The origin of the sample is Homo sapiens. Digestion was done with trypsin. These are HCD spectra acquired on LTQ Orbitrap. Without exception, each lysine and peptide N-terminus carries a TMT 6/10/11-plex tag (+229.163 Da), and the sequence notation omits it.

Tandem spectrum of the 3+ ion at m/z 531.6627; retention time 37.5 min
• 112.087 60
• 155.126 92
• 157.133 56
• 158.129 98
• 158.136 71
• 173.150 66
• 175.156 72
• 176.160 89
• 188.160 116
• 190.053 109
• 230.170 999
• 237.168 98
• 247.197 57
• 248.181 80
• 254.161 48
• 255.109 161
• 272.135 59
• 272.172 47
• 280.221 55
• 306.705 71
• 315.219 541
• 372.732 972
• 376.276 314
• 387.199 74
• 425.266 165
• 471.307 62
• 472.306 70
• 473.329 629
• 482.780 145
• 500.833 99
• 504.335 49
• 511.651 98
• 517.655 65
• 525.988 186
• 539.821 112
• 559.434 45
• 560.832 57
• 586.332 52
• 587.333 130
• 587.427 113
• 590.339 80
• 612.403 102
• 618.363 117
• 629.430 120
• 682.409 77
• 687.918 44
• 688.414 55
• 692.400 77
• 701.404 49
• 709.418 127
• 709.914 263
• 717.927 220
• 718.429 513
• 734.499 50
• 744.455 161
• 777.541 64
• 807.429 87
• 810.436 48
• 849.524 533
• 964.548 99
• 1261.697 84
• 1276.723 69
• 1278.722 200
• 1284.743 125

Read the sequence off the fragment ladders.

The precursor's neutral mass is 1591.966 Da, given m/z 531.6627 and charge 3+.

Here is the y series, read from the C-terminus and starting from water plus a proton (19.018):
y1 376.276: +357.258 = K(+229.16)
y2 473.329: +97.053 = P
y3 629.430: +156.101 = R
y4 744.455: +115.025 = D
Remainder from the last y ion to MH+: 848.52 = a stretch that the mass alone does not identify

Take a proton (1.007) as the start and read the b series from the N-terminus:
b1 587.427: +586.420 = K(+229.16) with the terminal +229.16
b2 734.499: +147.072 = F
b3 849.524: +115.025 = D
b4 964.548: +115.024 = D
From: last b ion; to: whole peptide (MH+ - H2O); difference: 610.41 = a stretch that the mass alone does not identify

The matched peptide is KFDDRPK, calculated mass 1591.965 Da.

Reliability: confident, 99%
Peak identities:
376.28 → y1
473.33 → y2
237.17 → y2^2
629.43 → y3
315.22 → y3^2
744.46 → y4
372.73 → y4^2
587.43 → b1
734.50 → b2
849.52 → b3
425.27 → b3^2
964.55 → b4
482.78 → b4^2
560.83 → b5^2
612.40 → y3-NH3
306.71 → y3-NH3^2
559.43 → a1
525.99 → precursor-NH3^3
254.16 → int. RP
272.14 → int. DR
112.09 → imm. R-NH3
230.17 → cleaved tag